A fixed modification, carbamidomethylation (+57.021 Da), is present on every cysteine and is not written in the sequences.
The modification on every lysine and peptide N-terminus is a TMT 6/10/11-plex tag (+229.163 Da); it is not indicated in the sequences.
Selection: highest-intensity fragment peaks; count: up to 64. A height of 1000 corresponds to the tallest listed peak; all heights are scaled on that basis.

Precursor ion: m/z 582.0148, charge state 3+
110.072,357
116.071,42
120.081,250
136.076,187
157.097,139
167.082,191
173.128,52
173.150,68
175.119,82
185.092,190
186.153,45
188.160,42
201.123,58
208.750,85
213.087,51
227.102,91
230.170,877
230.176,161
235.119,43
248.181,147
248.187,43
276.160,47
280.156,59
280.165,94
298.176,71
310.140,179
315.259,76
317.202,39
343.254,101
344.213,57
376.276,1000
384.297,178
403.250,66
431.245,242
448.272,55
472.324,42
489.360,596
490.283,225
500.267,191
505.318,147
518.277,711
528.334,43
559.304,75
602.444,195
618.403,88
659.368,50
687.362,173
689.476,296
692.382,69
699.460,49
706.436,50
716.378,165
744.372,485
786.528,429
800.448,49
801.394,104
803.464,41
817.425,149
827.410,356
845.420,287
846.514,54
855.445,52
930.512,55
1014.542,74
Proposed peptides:
1. GGSSPETLPSLLK (near certain)
Modifications: only the fixed ones
Molecular formula: C72[13C]8H136N16[15N]2O24
Error: +2.4 ppm
Share of listed intensity explained: 67%
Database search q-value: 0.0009
Neutral mass: 1743.023 Da
Order taken from the database: G1-G2, P5-E6
Matched peaks:
110.072,357 [?]
116.071,42 [?]
120.081,250 [?]
136.076,187 [?]
157.097,139 [internal SP-CO]
167.082,191 [internal SP-H2O]
173.128,52 [internal SL-CO]
173.150,68 [?]
175.119,82 [?]
185.092,190 [internal SP]
186.153,45 [?]
188.160,42 [?]
201.123,58 [internal SL]
208.750,85 [?]
213.087,51 [?]
227.102,91 [internal PE]
230.170,877 [whole tag]
230.176,161 [?]
235.119,43 [?]
248.181,147 [?]
248.187,43 [?]
276.160,47 [?]
280.156,59 [?]
280.165,94 [internal LPS-H2O]
298.176,71 [internal LPS]
310.140,179 [?]
315.259,76 [?]
317.202,39 [?]
343.254,101 [?]
344.213,57 [b2]
376.276,1000 [y1]
384.297,178 [?]
403.250,66 [a3]
431.245,242 [b3]
448.272,55 [?]
472.324,42 [?]
489.360,596 [y2]
490.283,225 [a4]
500.267,191 [b4-H2O]
505.318,147 [?]
518.277,711 [b4]
528.334,43 [?]
559.304,75 [?]
602.444,195 [y3]
618.403,88 [?]
659.368,50 [?]
687.362,173 [?]
689.476,296 [y4]
692.382,69 [?]
699.460,49 [?]
706.436,50 [?]
716.378,165 [a6]
744.372,485 [b6]
786.528,429 [y5]
800.448,49 [?]
801.394,104 [?]
803.464,41 [?]
817.425,149 [a7]
827.410,356 [b7-H2O]
845.420,287 [b7]
846.514,54 [?]
855.445,52 [?]
930.512,55 [?]
1014.542,74 [?]

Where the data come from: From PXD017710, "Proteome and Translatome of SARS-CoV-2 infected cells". Source organism: Homo sapiens. Sample conditions: run type: fraction series; material: cells; fraction: 5. Proteins were proteolysed with trypsin. MS2 spectra: HCD, acquired on Q Exactive HF.